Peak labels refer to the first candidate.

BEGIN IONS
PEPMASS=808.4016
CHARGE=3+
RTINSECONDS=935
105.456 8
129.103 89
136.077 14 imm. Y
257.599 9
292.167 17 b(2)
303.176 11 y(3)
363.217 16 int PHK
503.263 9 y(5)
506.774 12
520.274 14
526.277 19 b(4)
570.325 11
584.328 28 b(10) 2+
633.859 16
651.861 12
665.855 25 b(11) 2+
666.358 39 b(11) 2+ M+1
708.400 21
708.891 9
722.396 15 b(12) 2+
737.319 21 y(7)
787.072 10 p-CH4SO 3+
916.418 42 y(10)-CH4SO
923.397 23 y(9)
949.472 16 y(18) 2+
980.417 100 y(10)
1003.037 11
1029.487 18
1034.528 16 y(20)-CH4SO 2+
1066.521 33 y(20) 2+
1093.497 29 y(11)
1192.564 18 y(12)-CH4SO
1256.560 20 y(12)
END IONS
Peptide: KYPHKPIM(+15.99)GVYLGGESM(+15.99)AEGAR (prob. 0.90)
Elemental formula: C106H167N29O32S2; Share of listed intensity explained: 69%; Backbone bonds with an ion: 9 of 21; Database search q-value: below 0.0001; Protein match: Acetyltransferase (SAMN02745219_01243, A0A1M6ELP2); Position in protein: 373-394; Precursor neutral mass: 2422.183 Da

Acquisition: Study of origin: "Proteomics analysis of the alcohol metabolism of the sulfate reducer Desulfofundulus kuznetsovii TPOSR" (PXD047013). The analysed material came from Desulfofundulus sp. TPOSR. The study asks which enzymes a newly isolated thermophilic sulfate reducer uses to oxidise methanol, since its methyl transferase operon is incomplete. Cells were grown with sulfate and methanol, ethanol or lactate as electron donor, in medium with or without cobalt and vitamin B12, and whole-cell proteomes were compared by label-free quantification. The sample: strain: TPOSR (DSM 110707); genome: GCF_011393055.1; material: cells; treatment: lactate (20 mM) as electron donor; time: mid-exponential phase. Protease: trypsin. MS2 spectra: HCD, acquired on Orbitrap Exploris 480.